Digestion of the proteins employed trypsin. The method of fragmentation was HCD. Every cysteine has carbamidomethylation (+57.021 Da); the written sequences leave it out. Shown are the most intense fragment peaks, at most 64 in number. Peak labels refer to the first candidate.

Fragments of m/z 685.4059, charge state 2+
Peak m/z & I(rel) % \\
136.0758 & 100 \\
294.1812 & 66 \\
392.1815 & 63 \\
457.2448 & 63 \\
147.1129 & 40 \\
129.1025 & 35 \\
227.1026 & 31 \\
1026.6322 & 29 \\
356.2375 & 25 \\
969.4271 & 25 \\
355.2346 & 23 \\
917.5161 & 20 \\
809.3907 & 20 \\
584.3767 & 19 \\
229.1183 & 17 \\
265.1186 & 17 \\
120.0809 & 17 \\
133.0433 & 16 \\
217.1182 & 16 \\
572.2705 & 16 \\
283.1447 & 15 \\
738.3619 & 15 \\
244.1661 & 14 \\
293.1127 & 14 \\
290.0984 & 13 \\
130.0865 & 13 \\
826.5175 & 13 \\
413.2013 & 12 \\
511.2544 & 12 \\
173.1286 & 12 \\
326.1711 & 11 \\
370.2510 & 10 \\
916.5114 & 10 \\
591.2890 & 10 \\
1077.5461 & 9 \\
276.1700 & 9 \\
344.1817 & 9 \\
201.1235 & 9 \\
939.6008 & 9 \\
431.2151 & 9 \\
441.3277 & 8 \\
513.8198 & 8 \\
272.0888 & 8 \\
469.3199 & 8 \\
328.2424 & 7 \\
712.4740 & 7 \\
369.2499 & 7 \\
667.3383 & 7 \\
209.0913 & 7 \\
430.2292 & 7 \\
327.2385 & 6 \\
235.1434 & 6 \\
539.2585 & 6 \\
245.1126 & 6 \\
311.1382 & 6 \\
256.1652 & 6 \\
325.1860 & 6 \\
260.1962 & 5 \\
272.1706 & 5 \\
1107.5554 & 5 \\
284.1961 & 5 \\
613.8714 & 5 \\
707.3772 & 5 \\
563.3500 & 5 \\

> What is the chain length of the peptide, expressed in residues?
12 residues in total.

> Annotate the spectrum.
147.1129: y1 +K
260.1962: y2 +L
584.3767: y5 +PNL
712.4740: y6 +K
826.5175: y7 +N
939.6008: y8 +I
1026.6322: y9 +S
513.8198: y9^2
563.3500: y10^2 +V
613.8714: y11^2 +T
245.1126: b2 +[+42.0106]-TT
344.1817: b3 +V
431.2151: b4 +S
129.1025: y1-18
130.0865: y1-17
227.1026: b2-18
326.1711: b3-18
413.2013: b4-18
217.1182: a2
325.1860: PNL internal

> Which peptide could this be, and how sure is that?
[+42.0106]-TTVSINKPNLLK, almost certain, 99%
Probable co-eluting peptide: SSDLCAFSTMPR (2+, m/z 686.31): y2 272.1706, b3 290.0984, y5 591.2890, y6 738.3619, y8 969.4271